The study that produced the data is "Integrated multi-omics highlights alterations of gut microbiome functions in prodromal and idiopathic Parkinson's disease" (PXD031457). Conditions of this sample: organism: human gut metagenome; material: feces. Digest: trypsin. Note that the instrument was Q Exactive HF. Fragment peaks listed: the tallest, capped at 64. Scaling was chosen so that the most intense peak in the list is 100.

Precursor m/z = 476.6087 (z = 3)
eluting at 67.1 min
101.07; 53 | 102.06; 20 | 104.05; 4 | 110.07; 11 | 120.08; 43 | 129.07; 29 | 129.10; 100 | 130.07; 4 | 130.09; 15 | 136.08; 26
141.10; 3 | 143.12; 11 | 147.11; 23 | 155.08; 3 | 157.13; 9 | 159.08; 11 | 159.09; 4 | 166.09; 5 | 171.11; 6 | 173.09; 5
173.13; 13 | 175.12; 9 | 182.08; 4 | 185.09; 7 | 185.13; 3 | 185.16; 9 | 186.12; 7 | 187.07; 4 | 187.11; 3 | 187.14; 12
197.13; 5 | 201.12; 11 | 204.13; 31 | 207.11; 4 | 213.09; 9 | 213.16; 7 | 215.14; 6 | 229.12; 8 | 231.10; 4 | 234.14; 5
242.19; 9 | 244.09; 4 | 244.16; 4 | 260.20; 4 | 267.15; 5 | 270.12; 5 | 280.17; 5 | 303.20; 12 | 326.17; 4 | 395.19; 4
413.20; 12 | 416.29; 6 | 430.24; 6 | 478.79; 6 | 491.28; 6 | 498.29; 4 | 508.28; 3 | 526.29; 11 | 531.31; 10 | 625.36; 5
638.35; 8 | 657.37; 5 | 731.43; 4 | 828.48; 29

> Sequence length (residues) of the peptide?
It has 14 residues.

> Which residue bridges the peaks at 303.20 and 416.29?
Observed 113.09, residue mass 113.08, matched to leucine or isoleucine (L/I).

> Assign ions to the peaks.
101.07 a2+
102.06 immonium E
129.07 b2+
129.10 y1-H2O+
130.09 y1-NH3+
147.11 y1+
186.12 y2-H2O+
187.11 y2-NH3+
204.13 y2+
303.20 y3+
413.20 internal PSID
416.29 y4+
478.79 y9++
526.29 internal PSIDL
531.31 y5+
625.36 internal PSIDLV
731.43 y7+
828.48 y8+

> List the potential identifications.
GAETLKPSIDLVGK
Estimated probability: 99%
Also possible: n/a

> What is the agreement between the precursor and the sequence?
We calculate m/z 476.6083, so the error is +0.8 ppm.